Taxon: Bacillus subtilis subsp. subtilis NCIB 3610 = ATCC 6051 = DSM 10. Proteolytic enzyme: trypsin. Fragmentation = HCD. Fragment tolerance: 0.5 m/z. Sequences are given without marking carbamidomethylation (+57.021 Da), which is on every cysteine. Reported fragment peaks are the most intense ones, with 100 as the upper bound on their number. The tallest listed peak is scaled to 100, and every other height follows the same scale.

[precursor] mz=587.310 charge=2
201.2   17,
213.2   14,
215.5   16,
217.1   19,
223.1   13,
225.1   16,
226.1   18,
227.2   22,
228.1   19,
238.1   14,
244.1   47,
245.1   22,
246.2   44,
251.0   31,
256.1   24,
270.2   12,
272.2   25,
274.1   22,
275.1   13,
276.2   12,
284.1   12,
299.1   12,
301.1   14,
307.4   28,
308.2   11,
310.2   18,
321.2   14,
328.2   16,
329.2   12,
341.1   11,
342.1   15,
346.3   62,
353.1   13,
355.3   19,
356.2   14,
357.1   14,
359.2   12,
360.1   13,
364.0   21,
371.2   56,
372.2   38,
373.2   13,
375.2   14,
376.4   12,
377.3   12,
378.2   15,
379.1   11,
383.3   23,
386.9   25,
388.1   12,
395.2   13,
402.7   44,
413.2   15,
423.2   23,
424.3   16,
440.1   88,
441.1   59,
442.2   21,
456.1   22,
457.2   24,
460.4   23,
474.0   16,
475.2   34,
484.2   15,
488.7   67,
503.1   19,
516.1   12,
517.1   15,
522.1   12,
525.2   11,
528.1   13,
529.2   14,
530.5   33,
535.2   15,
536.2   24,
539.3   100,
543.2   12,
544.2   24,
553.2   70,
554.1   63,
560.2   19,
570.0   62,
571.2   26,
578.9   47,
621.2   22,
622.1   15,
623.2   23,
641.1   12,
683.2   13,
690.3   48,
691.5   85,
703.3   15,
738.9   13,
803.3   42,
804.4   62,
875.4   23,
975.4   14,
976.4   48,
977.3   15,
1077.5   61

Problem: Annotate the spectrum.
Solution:
246.2,y2
383.3,y3
440.1,y4
553.2,y5
690.3,y6
803.3,y7
975.4,y9
256.1,b3
371.2,b4
484.2,b5
621.2,b6
238.1,b3-H2O
353.1,b4-H2O

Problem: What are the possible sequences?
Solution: PTGDLHLGHAR (99%)

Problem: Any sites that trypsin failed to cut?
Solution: The peptide contains none.